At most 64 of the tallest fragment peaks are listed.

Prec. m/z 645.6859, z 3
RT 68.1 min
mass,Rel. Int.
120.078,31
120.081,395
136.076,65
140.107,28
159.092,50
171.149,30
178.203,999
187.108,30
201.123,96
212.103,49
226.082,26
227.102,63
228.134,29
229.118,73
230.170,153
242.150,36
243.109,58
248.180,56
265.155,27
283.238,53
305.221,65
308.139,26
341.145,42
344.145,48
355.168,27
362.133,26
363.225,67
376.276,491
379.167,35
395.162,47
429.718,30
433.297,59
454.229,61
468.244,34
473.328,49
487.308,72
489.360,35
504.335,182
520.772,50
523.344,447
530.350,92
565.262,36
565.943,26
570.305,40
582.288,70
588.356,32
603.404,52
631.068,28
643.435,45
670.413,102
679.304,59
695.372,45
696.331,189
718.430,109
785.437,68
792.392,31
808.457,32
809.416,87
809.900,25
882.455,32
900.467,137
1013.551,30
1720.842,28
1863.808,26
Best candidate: NPELQNLLLDDFFK[TMT6plex]
Confidence in the match: 99%
Alternative assignments: none in contention
Calculated monoisotopic mass: 1934.0352 Da
Matched intensity: 52%
Neutral mass: 1934.036 Da
Labelled peaks: imm F = 120.081; LD-CO internal = 201.123; b2 = 212.103; PE internal = 227.102; NL internal = 228.134; LD internal = 229.118; intact tag = 230.170; LQ internal = 242.150; QN internal = 243.109; b3 = 341.145; LDD internal = 344.145; y1 = 376.276; b4 = 454.229; PELQ internal = 468.244; y2 = 523.344; b5-NH3 = 565.262; b5 = 582.288; y3 = 670.413; b6-NH3 = 679.304; PELQNL internal = 695.372; b6 = 696.331; y4 = 785.437; b7-NH3 = 792.392; b7 = 809.416; y5-H2O = 882.455; y5 = 900.467; y6 = 1013.551

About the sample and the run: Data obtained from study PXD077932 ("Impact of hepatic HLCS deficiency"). Material from Mus musculus was analysed. Sample details: run type: fraction series; material: liver; genotype: Hlcs floxed; time: 24 h fasted; tmt mix: eGFP-injected control and iCre-injected Hlcs liver knockout; fraction: 1. Enzyme used for proteolysis: trypsin. Note that the data were acquired on Orbitrap Fusion Lumos with HCD fragmentation.